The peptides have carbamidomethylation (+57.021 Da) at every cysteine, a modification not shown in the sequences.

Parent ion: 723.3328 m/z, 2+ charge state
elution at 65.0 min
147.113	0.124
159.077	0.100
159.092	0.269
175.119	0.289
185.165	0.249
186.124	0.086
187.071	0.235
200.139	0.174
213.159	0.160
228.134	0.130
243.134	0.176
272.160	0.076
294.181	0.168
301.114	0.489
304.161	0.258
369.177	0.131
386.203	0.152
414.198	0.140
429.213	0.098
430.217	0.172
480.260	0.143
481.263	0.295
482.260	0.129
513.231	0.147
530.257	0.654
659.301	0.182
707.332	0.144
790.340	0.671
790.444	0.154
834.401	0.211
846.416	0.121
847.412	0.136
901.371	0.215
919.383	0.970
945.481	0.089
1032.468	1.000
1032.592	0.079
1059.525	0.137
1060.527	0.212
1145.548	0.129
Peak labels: 175.119 y(1); 304.161 y(2); 530.257 y(4); 659.301 y(5); 790.340 y(6); 919.383 y(7); 1032.468 y(8); 1145.548 y(9); 187.071 b(2); 301.114 b(3); 414.198 b(4); 513.231 y(4)-NH3; 901.371 y(7)-H2O; 159.077 a(2); 386.203 a(4); 200.139 int NL-CO; 228.134 int NL; 243.134 int LE
Interpretation: GENLLEMEPEER
Conf.: 0.99
Calculated monoisotopic mass: 1444.6504 Da
Mass error: +0.4 ppm
Intensity explained: 64%
Cleavages seen: 9 of 11
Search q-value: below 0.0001
Protein: ABC transporter domain-containing protein (KK1_023887, A0A151TKG2)
Taxon: Cajanus cajan
Residues the ladder does not order: G1-E2, P9-E10

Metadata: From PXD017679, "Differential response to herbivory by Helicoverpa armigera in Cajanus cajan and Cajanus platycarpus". Organism of origin: Cajanus cajan. Digestion enzyme: trypsin. The instrument was Q Exactive HF.